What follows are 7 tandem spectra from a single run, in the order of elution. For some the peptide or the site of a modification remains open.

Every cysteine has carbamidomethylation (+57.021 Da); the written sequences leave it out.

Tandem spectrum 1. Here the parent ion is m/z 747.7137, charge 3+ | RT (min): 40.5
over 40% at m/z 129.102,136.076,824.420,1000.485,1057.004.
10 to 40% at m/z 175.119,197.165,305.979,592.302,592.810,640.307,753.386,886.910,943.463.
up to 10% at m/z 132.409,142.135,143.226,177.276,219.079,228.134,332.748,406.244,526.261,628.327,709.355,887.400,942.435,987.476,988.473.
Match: KLNIARN(+0.98)EQDAYAINSYTR
Reliability: 80%
Runners-up: KLNIARNEQ(+0.98)DAYAINSYTR (confidence 15%)
Localization is not certain.
Species: Homo sapiens | Measured neutral mass: 2240.119 Da
Annotated peaks (best match):
mz,ion
136.076,immonium Y
175.119,y1
228.134,internal-LN
406.244,b7^2
526.261,y4
592.302,b10^2
640.307,y5
709.355,b12^2
753.386,y6
824.420,y7
886.910,y15^2
943.463,y16^2
987.476,y8
988.473,y8+i
1000.485,y17^2
1057.004,y18^2

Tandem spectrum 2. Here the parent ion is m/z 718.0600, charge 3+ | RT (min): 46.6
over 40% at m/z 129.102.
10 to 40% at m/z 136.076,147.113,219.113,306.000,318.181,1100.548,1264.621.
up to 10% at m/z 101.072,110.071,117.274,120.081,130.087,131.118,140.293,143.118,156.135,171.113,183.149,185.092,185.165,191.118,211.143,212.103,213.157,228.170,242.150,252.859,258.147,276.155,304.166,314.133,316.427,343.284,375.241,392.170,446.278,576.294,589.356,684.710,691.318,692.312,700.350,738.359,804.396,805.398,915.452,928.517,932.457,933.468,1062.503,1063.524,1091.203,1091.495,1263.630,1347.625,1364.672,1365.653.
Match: VKFAVLQTYGDTTHTLVEK selected as M+2
Reliability: 98%
Runners-up: nothing close
Species: Homo sapiens | Measured neutral mass: 2151.158 Da (M+2 peak)
Annotated peaks:
mz,ion
101.072,immonium Q
110.071,immonium H
120.081,immonium F
129.102,y1-H2O
130.087,y1-NH3
136.076,immonium Y
147.113,y1
211.143,b2-NH3
228.170,b2
258.147,y2-H2O
276.155,y2
318.181,internal-FAV
375.241,b3
446.278,b4
589.356,y5
738.359,y13-NH3^2
928.517,y8
1100.548,y10
1263.630,y11
1347.625,y12-NH3
1364.672,y12

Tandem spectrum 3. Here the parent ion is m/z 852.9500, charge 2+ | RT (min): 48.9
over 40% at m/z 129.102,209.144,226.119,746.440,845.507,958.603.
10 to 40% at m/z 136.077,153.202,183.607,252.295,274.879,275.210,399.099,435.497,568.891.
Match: GSVDSNWIVGATLEKK selected as M+1
Reliability: 85%
Runners-up: GSVDSN(+0.98)WIVGATLEKK (confidence 5%)
Either deamidation, or the instrument picked a heavier isotope.
Species: Homo sapiens | Measured neutral mass: 1703.885 Da (M+1 peak)
Annotated peaks (best match):
mz,ion
129.102,y1-H2O
226.119,b3-H2O
275.210,y2
746.440,y7
845.507,y8
958.603,y9

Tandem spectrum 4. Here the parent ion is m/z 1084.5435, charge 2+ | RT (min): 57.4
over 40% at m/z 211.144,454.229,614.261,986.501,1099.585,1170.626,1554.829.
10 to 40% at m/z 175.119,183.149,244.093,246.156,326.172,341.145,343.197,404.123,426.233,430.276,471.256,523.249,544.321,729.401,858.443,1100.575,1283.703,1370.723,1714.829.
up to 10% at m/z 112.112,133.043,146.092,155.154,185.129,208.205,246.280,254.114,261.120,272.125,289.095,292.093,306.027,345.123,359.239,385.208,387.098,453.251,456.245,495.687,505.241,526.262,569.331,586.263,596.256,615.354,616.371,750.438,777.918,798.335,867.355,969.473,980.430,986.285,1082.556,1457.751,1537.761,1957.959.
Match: (+26.02)-IADQCPSSLAIQENANALAR
Reliability: 90%
Runners-up: nothing close
Species: Homo sapiens | Measured neutral mass: 2167.072 Da
Annotated peaks:
mz,ion
112.112,a1
133.043,immonium C(cam)
175.119,y1
183.149,a2
185.129,internal-LA
211.144,b2
244.093,internal-DQ
246.156,y2
254.114,internal-PSS-H2O
272.125,internal-PSS
289.095,internal-QC
326.172,b3
345.123,internal-CPS
359.239,y3
385.208,internal-PSSL
404.123,internal-DQC
426.233,a4
430.276,y4
454.229,b4
456.245,internal-PSSLA
544.321,y5
569.331,internal-PSSLAI
586.263,a5
596.256,b5-H2O
614.261,b5
615.354,y6
729.401,y7
777.918,y15^2
798.335,b7
858.443,y8
867.355,b8-H2O
969.473,y9-NH3
986.501,y9
1082.556,y10-NH3
1099.585,y10
1170.626,y11
1283.703,y12
1370.723,y13
1457.751,y14
1554.829,y15
1714.829,y16
1957.959,y18

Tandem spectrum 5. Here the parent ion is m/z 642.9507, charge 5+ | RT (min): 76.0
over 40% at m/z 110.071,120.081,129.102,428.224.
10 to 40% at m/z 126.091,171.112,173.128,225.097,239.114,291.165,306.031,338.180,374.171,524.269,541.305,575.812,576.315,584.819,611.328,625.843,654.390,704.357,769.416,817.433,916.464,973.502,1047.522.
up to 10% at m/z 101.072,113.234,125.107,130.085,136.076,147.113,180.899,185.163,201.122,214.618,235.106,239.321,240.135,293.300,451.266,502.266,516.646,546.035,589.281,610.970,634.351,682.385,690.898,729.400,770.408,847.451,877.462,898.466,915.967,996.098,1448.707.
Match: (+42.01)-KFSLDALITHVLPFEKINEGFDLLHSGK
Reliability: 80%
Runners-up: nothing close
Measured neutral mass: 3209.717 Da
Annotated peaks:
mz,ion
110.071,immonium H
120.081,immonium F
129.102,y1-H2O
130.085,y1-NH3
147.113,y1
171.112,b1
173.128,internal-SL-CO
201.122,internal-SL
214.618,y4^2
225.097,internal-HS
235.106,internal-FS
239.114,internal-TH
291.165,y3
338.180,internal-THV
374.171,internal-PFE
428.224,y4
451.266,internal-ITHV
502.266,internal-PFEK
541.305,y5
575.812,b10-H2O^2
576.315,b10-H2O^2+i
584.819,b10^2
625.843,b11-NH3^2
634.351,b11^2
654.390,y6
682.385,b12-NH3^2
690.898,b12^2
704.357,b6
769.416,y7
817.433,b7
898.466,y24^3
915.967,y16^2
916.464,y16^2+i
973.502,y9

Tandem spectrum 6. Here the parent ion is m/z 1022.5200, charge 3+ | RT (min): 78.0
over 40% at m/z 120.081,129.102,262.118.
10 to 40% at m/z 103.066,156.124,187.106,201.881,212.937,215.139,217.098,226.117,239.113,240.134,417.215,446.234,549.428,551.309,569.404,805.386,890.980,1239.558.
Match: FNLDALVTHTLPFDKISEAFDLMNQGK selected as M+1
Reliability: 60%
Runners-up: nothing close
Measured neutral mass: 3064.538 Da (M+1 peak)
Annotated peaks:
mz,ion
120.081,immonium F
129.102,y1-H2O
187.106,y2-NH3
215.139,internal-TL
239.113,internal-TH
262.118,b2
446.234,y4
805.386,y7
1239.558,y11

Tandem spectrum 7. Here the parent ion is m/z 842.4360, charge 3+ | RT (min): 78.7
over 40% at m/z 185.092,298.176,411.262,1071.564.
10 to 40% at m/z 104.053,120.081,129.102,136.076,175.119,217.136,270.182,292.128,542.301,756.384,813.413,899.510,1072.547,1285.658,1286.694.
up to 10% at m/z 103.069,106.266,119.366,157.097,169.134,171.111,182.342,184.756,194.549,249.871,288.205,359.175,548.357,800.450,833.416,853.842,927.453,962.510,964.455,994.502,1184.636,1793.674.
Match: (+26.02)-TGILMLNMGGPETLGDVHDFLLR
Reliability: 90%
Runners-up: nothing close
Species: Homo sapiens | Measured neutral mass: 2524.286 Da
Annotated peaks:
mz,ion
104.053,immonium M
120.081,immonium F
157.097,a2
171.111,internal-GI
175.119,y1
185.092,b2
270.182,a3
288.205,y2
298.176,b3
359.175,internal-MLN
411.262,b4
542.301,b5
548.357,y4
756.384,y13^2
800.450,y6
813.413,y15^2
899.510,y7
927.453,y17-NH3^2
1071.564,y9
1184.636,y10

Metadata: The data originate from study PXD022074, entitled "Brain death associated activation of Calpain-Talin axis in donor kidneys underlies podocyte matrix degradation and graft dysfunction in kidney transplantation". The sample was taken from Homo sapiens. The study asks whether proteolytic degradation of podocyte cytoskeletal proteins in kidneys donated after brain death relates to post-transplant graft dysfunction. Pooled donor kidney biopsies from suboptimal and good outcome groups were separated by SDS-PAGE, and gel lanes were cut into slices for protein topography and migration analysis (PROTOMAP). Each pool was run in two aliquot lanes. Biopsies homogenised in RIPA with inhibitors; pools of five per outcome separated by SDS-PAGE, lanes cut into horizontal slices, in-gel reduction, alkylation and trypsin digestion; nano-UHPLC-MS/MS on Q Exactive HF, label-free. Sample details: run type: fraction series; material: kidney cortex biopsy, pooled; fraction: gel slice 15. Digestion enzyme: trypsin. Acquired on Q Exactive HF.